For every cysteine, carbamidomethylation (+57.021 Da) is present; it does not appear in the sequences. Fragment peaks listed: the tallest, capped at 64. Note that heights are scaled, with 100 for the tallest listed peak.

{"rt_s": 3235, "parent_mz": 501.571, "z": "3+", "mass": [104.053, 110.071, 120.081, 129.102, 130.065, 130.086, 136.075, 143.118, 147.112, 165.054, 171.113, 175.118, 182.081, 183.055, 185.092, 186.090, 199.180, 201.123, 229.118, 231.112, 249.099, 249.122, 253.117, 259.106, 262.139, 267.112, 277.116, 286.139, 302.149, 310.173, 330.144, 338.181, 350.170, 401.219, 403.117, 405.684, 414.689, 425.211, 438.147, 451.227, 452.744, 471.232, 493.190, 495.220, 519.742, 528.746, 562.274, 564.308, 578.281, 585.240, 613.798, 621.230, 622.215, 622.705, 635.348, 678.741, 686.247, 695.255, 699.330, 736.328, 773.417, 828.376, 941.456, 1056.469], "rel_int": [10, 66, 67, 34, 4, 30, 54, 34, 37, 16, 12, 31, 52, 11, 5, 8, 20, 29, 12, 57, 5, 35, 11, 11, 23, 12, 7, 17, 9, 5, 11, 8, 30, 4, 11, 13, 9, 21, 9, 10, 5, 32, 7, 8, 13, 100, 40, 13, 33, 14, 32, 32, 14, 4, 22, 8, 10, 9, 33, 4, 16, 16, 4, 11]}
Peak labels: {"175.12": "y1+", "338.18": "y2+", "425.21": "y3+", "562.27": "y4+", "699.33": "y5+", "350.17": "y5++", "828.38": "y6+", "414.69": "y6++", "941.46": "y7+", "471.23": "y7++", "1056.47": "y8+", "528.75": "y8++", "578.28": "y9++", "613.80": "y10++", "277.12": "b2+", "405.68": "y6-H2O++", "519.74": "y8-H2O++", "259.11": "b2-H2O+", "330.14": "b3-H2O+", "249.12": "a2+", "143.12": "internal-AV-CO", "171.11": "internal-AV", "201.12": "internal-DL-CO", "229.12": "internal-DL", "286.14": "internal-AVD", "495.22": "internal-DLEH", "110.07": "imm. H", "120.08": "imm. F", "136.08": "imm. Y"}
Rank 1: EFAVDLEHHSYR 99%
Modified residues: none
Calculated mass: 1501.6950 Da
Share of listed intensity explained: 59%
Bond coverage: 10 of 11
From protein: Exosome complex component 10 (EXOSC10, Q01780)
Neutral mass: 1501.691 Da
Order not fixed by the main ion series: E1-F2

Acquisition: The sample was sourced from Homo sapiens. Conditions of this sample: strain: K562; treatment: none (nuclear proteome); extract: nuclear extract, FASP digest; method: label-free, SAX fractionation; fraction: SAX pH 5. Fragmentation: HCD.